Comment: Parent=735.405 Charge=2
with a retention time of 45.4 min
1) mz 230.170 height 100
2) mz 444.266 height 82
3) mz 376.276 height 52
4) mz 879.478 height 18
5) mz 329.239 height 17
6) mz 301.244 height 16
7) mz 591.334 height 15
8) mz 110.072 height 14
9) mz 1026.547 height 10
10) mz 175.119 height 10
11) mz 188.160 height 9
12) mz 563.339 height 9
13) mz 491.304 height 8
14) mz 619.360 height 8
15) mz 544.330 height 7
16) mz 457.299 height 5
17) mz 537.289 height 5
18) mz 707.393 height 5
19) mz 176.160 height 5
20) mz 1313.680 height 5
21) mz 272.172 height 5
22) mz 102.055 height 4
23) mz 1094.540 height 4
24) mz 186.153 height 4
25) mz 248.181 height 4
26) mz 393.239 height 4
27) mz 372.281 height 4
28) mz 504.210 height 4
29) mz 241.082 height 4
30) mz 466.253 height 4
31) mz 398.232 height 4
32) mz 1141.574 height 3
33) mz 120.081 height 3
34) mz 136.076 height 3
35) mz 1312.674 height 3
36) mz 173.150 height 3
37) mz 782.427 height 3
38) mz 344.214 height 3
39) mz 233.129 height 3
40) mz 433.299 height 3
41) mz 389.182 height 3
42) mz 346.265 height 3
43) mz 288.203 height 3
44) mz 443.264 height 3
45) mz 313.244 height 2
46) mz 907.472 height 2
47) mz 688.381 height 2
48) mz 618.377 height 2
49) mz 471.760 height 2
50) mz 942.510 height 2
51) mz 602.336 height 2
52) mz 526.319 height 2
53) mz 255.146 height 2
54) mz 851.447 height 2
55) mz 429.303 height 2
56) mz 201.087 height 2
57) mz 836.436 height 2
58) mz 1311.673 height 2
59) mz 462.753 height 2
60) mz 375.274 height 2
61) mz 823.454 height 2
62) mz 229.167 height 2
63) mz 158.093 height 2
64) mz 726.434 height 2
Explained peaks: 376.276 (y1); 491.304 (y2); 619.360 (y3); 782.427 (y4); 879.478 (y5); 1026.547 (y6); 1141.574 (y7); 329.239 (b1); 444.266 (b2); 591.334 (b3); 688.381 (b4); 851.447 (b5); 1094.540 (b7); 602.336 (y3-NH3); 301.244 (a1); 563.339 (a3); 823.454 (a5); 389.182 (int PYQ); 504.210 (int PYQD); 120.081 (imm. F); 136.076 (imm. Y); 230.170 (intact tag)
Top hit: [+229.1629]-VDFPYQDK[+229.1629], probability 99%
Calculated mass: 1468.7968 Da
Share of listed intensity explained: 70%
Bond coverage: 7 of 7
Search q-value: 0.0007
Protein: Putative glutathione-specific gamma-glutamylcyclotransferase 2 (Chac2, Q9CQG1)
Protein's organism: Mus musculus

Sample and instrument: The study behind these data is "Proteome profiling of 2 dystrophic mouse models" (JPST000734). The sample was prepared from Mus musculus. Sample details: strain: C57BL/6 background; material: tibialis anterior muscle; health: mixed: healthy and Duchenne muscular dystrophy models; time: 16 weeks of age; multiplexed genotypes: wild type, mdx, mdx52 (3 mice each); fraction: IEF fraction 28. Digestion of the proteins employed trypsin. Data were collected with HCD fragmentation on Q Exactive.